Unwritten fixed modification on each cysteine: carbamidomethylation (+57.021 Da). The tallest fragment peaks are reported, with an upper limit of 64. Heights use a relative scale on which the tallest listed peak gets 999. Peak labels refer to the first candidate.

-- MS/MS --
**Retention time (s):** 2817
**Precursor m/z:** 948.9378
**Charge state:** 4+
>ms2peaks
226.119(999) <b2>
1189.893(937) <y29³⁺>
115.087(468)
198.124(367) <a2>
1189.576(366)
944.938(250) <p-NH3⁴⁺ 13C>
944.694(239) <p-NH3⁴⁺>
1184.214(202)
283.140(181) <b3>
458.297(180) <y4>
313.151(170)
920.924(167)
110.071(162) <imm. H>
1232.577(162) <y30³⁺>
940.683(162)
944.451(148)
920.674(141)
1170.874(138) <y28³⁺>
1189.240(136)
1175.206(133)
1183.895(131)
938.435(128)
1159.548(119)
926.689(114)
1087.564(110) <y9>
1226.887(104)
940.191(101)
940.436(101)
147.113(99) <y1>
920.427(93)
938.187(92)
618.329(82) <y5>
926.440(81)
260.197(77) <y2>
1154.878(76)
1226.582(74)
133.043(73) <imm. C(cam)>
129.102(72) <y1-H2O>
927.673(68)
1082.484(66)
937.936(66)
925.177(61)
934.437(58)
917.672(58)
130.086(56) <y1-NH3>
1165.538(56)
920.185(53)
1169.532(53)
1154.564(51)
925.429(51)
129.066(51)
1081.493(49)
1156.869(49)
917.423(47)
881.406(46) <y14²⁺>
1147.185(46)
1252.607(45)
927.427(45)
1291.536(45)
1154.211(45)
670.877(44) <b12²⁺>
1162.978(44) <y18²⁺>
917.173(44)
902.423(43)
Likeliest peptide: PQGPQQRPPLLQQCCNELHQEEPLCVCPTLK with a calcium ion in place of two protons (+37.947 Da) (unlocalised)
ID confidence: 40%
Other possibilities: none in contention

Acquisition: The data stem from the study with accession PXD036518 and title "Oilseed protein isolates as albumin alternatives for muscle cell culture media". The sample: organism: Brassica napus; material: rapeseed protein isolate; extract: alkaline extraction, acid precipitation, soluble at pH 7.2, ultrafiltration 3 kDa. Enzymatic digestion was performed using trypsin. Instrument: Orbitrap Exploris 480 (fragmentation by HCD).